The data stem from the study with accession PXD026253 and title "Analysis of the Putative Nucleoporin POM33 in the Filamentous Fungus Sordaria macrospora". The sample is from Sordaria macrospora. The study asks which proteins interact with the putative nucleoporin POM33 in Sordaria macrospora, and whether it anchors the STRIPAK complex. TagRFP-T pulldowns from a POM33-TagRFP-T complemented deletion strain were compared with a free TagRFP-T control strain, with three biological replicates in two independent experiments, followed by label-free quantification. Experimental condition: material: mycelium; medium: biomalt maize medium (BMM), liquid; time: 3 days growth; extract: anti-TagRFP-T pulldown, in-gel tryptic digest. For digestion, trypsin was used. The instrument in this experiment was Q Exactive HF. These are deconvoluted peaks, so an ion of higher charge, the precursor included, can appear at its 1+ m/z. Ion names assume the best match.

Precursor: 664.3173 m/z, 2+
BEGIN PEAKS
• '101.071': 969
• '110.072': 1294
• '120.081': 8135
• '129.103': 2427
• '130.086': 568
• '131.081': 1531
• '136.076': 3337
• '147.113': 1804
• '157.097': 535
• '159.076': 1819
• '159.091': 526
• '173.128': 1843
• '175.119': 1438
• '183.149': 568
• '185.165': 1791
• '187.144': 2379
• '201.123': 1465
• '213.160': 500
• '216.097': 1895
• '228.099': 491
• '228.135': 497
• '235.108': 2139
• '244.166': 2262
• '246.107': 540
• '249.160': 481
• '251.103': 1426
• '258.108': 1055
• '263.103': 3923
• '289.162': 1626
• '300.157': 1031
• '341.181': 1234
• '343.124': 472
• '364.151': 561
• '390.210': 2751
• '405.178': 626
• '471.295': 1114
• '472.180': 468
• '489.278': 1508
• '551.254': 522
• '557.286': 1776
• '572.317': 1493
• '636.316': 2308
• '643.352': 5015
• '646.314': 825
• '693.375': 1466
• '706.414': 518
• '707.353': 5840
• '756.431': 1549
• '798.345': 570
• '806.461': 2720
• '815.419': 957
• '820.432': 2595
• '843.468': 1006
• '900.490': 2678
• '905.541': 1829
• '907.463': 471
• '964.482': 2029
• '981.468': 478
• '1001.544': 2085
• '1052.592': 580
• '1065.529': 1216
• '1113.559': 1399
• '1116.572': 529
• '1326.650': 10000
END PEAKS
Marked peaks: 175.119 (y1), 289.162 (y3), 390.210 (y4), 489.278 (y5), 636.316 (y6), 707.353 (y7), 820.432 (y8), 907.463 (y9), 964.482 (y10), 1065.529 (y11), 263.103 (b2), 364.151 (b3), 572.317 (y6-CH4SO), 643.352 (y7-CH4SO), 843.468 (y9-CH4SO), 900.490 (y10-CH4SO), 1001.544 (y11-CH4SO), 1116.572 (y12-CH4SO), 235.108 (a2), 216.097 (internal-TGG), 228.099 (internal-TGS-H2O), 246.107 (internal-TGS), 405.178 (internal-M[+15.9949]VTG), 120.081 (Imm-F)
Matches: {"FDTGSIAM[+15.9949]VTGGR": "99%"}
Monoisotopic mass: 1326.6238 Da
Intensity explained: 47%
Protein: 40S ribosomal protein S4 (SMACR_05267, A0A8S9A292)
Location: 175-187
Precursor neutral mass: 1326.620 Da